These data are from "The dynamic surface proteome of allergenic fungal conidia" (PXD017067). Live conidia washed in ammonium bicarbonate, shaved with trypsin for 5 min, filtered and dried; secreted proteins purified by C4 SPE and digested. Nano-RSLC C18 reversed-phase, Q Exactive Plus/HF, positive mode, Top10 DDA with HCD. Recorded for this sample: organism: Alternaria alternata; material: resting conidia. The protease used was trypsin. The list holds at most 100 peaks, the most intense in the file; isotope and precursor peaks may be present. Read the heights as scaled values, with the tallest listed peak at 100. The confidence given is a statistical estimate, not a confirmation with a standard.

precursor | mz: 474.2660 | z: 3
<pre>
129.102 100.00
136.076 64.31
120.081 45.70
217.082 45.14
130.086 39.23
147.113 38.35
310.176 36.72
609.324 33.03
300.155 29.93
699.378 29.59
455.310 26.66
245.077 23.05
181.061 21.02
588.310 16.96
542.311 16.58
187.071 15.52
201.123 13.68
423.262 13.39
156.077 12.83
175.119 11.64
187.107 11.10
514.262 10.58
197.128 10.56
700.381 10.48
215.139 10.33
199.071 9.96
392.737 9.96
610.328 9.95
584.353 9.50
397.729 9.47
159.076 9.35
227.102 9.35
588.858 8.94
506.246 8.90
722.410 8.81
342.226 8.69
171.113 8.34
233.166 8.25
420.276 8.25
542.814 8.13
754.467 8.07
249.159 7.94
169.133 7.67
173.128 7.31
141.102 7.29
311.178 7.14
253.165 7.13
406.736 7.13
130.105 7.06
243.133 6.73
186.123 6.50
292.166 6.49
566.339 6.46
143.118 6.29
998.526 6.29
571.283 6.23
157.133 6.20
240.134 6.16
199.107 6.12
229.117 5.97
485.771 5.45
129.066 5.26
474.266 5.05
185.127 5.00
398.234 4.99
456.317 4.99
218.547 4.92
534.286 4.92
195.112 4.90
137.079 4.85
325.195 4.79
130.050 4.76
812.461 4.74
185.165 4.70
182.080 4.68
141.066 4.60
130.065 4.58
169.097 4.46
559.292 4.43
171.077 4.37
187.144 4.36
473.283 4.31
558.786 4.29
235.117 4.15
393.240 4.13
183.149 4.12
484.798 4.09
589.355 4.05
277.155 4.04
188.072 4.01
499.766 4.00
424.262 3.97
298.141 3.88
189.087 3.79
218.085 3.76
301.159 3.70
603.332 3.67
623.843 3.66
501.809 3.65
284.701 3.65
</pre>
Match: DELRGKLGELYK
Est. probability: 99%
Mods: none
Elemental formula: C63H105N17O20
Monoisotopic mass: 1419.7722 Da
Intensity explained: 55%
Cleavages seen: 8 of 11
Order taken from the database: D1-E2, L3-R4, G8-E9
Peak assignments:
* 129.102 = y(1)-H2O
* 130.086 = y(1)-NH3
* 136.076 = Imm-Y
* 137.079 = Imm-Y isotope
* 147.113 = y(1)
* 217.082 = a(2)
* 218.085 = a(2) isotope
* 245.077 = b(2)
* 292.166 = y(2)-H2O
* 300.155 = LGE internal
* 301.159 = LGE internal isotope
* 310.176 = y(2)
* 311.178 = y(2) isotope
* 342.226 = RGK internal
* 397.729 = b(7)-H2O 2+
* 398.234 = b(7)-H2O 2+ isotope
* 406.736 = b(7) 2+
* 423.262 = y(3)
* 424.262 = y(3) isotope
* 455.310 = LRGK internal
* 456.317 = LRGK internal isotope
* 474.266 = precursor 3+
* 499.766 = b(9) 2+
* 514.262 = b(4)
* 571.283 = b(5)
* 588.858 = y(10) 2+
* 589.355 = y(10) 2+ isotope
* 609.324 = y(5)
* 610.328 = y(5) isotope
* 699.378 = b(6)
* 700.381 = b(6) isotope
* 722.410 = y(6)
* 812.461 = b(7)
* 998.526 = b(9)